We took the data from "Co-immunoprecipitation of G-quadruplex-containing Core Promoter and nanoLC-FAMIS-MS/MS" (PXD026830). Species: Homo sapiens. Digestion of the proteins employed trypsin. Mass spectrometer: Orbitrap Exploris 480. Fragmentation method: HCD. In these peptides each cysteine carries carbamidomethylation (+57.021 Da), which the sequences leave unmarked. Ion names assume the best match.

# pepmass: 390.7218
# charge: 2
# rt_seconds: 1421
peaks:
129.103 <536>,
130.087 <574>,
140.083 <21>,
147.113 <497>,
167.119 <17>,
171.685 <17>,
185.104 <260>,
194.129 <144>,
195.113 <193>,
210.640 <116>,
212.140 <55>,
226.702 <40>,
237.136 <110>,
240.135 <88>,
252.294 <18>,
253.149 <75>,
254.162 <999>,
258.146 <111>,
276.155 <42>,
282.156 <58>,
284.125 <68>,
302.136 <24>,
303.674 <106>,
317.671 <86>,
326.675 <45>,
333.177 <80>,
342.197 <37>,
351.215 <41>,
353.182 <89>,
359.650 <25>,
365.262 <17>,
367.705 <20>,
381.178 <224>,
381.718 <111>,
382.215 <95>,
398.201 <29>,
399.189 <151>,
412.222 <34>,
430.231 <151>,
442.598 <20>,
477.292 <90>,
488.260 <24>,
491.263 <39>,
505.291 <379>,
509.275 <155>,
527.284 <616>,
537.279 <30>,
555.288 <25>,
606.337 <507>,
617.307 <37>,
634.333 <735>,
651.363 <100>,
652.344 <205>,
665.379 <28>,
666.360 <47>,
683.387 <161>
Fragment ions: 555.288: y5 | 652.344: y6 | 326.675: y6++ | 537.279: y5-H2O | 634.333: y6-H2O | 317.671: y6-H2O++ | 381.718: p-H2O++ | 382.215: p-NH3++
Possible sequences:
#1 KPPPGER | 0.40
#2 KPHGDVK | 0.15
Neutral mass: 779.429 Da